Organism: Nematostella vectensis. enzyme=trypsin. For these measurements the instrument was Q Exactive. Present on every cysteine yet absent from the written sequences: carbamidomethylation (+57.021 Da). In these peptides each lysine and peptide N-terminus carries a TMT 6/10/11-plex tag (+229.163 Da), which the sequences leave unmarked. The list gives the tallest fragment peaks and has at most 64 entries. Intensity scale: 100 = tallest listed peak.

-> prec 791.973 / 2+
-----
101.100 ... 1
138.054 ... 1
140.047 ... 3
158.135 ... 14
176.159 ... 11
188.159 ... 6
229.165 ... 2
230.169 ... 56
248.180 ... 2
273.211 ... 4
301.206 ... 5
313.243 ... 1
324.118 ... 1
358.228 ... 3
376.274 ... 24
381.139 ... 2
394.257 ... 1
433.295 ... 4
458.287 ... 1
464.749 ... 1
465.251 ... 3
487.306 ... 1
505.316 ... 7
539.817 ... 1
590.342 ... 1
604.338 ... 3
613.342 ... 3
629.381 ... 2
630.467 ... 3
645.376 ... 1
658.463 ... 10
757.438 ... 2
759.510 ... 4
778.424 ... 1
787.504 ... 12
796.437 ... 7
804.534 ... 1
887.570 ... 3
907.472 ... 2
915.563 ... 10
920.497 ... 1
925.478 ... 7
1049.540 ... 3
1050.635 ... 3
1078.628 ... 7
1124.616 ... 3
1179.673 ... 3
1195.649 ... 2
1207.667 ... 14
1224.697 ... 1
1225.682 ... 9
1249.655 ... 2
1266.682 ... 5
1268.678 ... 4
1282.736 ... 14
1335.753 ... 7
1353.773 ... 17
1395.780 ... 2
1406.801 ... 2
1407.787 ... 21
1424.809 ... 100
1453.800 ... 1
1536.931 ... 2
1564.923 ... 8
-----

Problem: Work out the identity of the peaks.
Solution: 376.27 = y1; 505.32 = y2; 796.44 = y4; 925.48 = y5; 1282.74 = y6; 301.21 = b1; 658.46 = b2; 787.50 = b3; 915.56 = b4; 458.29 = b4(2+); 1078.63 = b5; 539.82 = b5(2+); 1207.67 = b6; 604.34 = b6(2+); 487.31 = y2-H2O; 778.42 = y4-H2O; 907.47 = y5-H2O; 273.21 = a1; 630.47 = a2; 759.51 = a3; 887.57 = a4; 1050.64 = a5; 1179.67 = a6; 230.17 = intact tag

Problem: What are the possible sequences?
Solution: AKEQYEK
Certainty: very high

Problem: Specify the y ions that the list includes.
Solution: y1, y2, y4, y5 and y6.

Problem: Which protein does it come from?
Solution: Tropomyosin (NEMVEDRAFT_v1g237239, Q6S5G5), residues 221 to 227.

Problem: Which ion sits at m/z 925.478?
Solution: Peak at m/z 925.478, assigned y5: the last 5 residues (EQYEK), charge 1+.

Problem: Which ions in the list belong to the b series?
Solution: b1, b2, b3, b4, b5 and b6.